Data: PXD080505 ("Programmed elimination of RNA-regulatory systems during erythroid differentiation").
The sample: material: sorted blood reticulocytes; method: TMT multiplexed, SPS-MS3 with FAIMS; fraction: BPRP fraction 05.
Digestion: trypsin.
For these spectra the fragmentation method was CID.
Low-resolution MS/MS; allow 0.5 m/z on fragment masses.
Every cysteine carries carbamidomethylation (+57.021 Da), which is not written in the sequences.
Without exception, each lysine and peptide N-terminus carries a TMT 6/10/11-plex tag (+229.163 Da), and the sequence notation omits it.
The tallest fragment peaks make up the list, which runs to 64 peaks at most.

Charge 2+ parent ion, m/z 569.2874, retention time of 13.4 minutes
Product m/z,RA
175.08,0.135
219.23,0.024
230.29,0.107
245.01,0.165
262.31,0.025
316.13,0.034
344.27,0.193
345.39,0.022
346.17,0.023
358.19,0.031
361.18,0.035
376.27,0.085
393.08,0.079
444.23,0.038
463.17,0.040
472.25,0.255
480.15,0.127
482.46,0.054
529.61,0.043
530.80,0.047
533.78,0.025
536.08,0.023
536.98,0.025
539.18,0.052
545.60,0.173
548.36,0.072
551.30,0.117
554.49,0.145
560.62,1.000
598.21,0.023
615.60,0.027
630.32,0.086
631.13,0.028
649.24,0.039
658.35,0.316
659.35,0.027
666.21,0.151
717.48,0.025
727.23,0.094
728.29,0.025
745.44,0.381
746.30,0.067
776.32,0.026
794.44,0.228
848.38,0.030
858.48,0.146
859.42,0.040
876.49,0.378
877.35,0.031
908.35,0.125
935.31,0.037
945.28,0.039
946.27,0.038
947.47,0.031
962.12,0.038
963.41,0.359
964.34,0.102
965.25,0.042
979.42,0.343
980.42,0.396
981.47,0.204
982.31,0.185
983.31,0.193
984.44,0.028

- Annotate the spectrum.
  {"175.08": "y1 +R", "262.31": "y2 +S", "393.08": "y3 +M", "480.15": "y4 +S", "666.21": "y5 +W", "794.44": "y6 +Q", "344.27": "b1 +N", "472.25": "b2 +Q", "658.35": "b3 +W", "745.44": "b4 +S", "876.49": "b5 +M", "963.41": "b6 +S", "245.01": "y2-NH3", "376.27": "y3-NH3", "463.17": "y4-NH3", "649.24": "y5-NH3", "776.32": "y6-H2O", "727.23": "b4-H2O", "858.48": "b5-H2O", "945.28": "b6-H2O", "316.13": "a1", "444.23": "a2", "630.32": "a3", "848.38": "a5", "560.62": "p-H2O^2+", "659.35": "b3 iso1", "746.30": "b4 iso1", "877.35": "b5 iso1", "964.34": "b6 iso1"}

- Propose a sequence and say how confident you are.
  NQWSMSR [firm]

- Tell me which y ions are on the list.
  y1, y2, y3, y4, y5 and y6.

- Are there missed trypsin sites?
  Missed cleavages: none.